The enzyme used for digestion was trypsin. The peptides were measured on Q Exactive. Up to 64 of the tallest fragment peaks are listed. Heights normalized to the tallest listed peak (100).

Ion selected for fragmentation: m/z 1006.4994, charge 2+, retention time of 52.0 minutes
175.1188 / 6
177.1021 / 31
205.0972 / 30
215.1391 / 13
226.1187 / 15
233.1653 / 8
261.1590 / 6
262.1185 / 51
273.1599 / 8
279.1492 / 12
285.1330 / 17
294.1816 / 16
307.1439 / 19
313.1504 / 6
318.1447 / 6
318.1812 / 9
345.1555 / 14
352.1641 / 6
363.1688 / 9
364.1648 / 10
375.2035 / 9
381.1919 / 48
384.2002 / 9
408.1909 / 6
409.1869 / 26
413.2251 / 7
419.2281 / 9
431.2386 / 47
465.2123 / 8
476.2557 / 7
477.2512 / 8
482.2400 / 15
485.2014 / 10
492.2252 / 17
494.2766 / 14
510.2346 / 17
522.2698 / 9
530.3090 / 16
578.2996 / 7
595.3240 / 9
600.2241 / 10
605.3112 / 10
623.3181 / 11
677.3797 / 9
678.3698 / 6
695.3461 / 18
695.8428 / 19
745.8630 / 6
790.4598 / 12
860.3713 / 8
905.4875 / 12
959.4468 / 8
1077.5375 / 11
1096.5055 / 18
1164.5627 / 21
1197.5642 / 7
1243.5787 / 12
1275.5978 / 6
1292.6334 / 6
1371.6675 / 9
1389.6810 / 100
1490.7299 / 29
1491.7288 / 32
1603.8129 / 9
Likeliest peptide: GFGFITPQSGDDLFVHFK (0.99)
PTMs: none | Elemental formula: C96H134N22O26 | Error: +0.1 ppm | Explained intensity: 75% | Backbone bonds with an ion: 14 of 17 | Neutral mass: 2010.984 Da
Annotation: 294.1816 y2+, 431.2386 y3+, 530.3090 y4+, 677.3797 y5+, 790.4598 y6+, 905.4875 y7+, 1077.5375 y9+, 1164.5627 y10+, 1292.6334 y11+, 1389.6810 y12+, 695.3461 y12++, 1490.7299 y13+, 745.8630 y13++, 1603.8129 y14+, 205.0972 b2+, 262.1185 b3+, 409.1869 b4+, 522.2698 b5+, 623.3181 b6+, 1275.5978 y11-NH3+, 1371.6675 y12-H2O+, 605.3112 b6-H2O+, 177.1021 a2+, 381.1919 a4+, 494.2766 a5+, 595.3240 a6+, 215.1391 internal IT, 226.1187 internal PQ, 233.1653 internal FI-CO, 261.1590 internal FI, 285.1330 internal HF, 313.1504 internal PQS, 318.1812 internal GFI, 352.1641 internal FGF, 384.2002 internal FVH, 419.2281 internal GFIT, 485.2014 internal PQSGD, 600.2241 internal PQSGDD, 695.8428 y12++ iso1, 1491.7288 y13+ iso1